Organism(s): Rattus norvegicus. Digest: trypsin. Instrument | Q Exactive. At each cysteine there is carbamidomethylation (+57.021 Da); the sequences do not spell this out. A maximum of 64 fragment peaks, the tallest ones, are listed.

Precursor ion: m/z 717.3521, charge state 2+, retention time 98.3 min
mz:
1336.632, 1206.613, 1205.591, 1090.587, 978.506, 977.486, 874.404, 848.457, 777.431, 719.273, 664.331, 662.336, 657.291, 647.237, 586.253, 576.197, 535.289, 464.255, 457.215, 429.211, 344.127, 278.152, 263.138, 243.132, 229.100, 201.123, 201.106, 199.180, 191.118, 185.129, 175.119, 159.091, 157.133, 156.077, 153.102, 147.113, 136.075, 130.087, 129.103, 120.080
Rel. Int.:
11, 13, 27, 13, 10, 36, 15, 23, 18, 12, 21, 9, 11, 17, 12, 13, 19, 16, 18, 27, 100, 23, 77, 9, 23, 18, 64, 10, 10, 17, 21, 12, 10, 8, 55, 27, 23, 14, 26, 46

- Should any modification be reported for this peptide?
  No.

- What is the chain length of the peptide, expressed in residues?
  It contains 13 residues.

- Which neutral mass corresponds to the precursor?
  First m/z − 1.00728, then × 2: 1432.690 Da.

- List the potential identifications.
  * PMDIEAIEASVMK 0.99

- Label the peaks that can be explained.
  344.127	b3
201.106	a2
977.486	y9
1205.591	y11
147.113	y1
129.103	y1-H2O
278.152	y2
229.100	b2
848.457	y8
664.331	y6
535.289	y5
777.431	y7
457.215	b4
185.129	internal AI
464.255	y4
130.087	y1-NH3
1090.587	y10
586.253	b5
657.291	b6
1336.632	y12
157.133	internal AI-CO
243.132	internal IE

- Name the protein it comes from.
  Pyruvate dehydrogenase E1 component subunit beta, mitochondrial (Pdhb, P49432), residues 273 to 285.

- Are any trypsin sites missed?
  None present.

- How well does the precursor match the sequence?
  Against the calculated m/z of 717.3544, the error is -3.2 ppm.